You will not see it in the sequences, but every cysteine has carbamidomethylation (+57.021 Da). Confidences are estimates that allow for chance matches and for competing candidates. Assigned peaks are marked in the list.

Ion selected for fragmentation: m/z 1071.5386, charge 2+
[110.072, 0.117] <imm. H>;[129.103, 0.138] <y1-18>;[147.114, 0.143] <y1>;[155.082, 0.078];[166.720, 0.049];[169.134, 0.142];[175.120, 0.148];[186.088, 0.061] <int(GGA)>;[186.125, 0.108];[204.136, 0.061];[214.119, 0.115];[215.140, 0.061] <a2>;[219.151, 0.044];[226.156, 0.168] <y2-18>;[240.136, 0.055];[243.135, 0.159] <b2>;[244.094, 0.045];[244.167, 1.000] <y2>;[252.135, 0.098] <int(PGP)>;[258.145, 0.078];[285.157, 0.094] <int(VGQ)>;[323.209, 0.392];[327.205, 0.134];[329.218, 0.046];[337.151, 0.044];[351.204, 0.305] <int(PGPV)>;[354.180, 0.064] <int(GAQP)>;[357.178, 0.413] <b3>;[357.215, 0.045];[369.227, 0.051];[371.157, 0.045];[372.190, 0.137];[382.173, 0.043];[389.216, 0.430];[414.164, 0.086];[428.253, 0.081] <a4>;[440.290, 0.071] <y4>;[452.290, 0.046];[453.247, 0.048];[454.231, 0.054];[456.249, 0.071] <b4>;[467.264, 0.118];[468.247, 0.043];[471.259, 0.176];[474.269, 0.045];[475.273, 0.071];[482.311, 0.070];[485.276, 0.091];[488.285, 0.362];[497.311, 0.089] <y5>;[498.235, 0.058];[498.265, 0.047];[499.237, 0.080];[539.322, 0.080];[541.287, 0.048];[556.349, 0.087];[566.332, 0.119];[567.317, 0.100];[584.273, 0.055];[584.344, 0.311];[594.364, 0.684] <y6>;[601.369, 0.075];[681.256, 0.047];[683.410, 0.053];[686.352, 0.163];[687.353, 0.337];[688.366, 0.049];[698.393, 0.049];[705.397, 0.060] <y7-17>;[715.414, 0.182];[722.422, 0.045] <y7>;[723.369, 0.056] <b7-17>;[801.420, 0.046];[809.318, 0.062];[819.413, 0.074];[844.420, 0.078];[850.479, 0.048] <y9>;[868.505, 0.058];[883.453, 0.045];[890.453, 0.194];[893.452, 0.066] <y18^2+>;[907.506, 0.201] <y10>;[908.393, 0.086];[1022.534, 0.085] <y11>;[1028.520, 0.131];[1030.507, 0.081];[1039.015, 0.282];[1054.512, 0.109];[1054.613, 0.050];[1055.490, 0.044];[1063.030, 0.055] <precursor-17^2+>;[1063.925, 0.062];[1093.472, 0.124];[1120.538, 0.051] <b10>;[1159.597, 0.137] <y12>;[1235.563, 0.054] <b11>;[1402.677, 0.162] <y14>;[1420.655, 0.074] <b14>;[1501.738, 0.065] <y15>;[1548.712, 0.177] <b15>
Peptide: LENVGQVNEHDGGAQPGPVPK, probability 0.99
Chemical formula: C91H144N28O32; Bond coverage: 15 of 20; From protein: Wolframin (WFS1, O76024); Residues: 201-221; Order not shown by the fragments: L1-E2, G5-Q6, N8-E9, G13-A14, P18-V19

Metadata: Source organism: Homo sapiens. The sample: clinical group: histologically normal; time: adult; material: heart; extract: basic reversed-phase peptide fractionation; method: basic reversed-phase fractionation, LTQ Orbitrap Velos; fraction: 13. The data were collected using HCD fragmentation.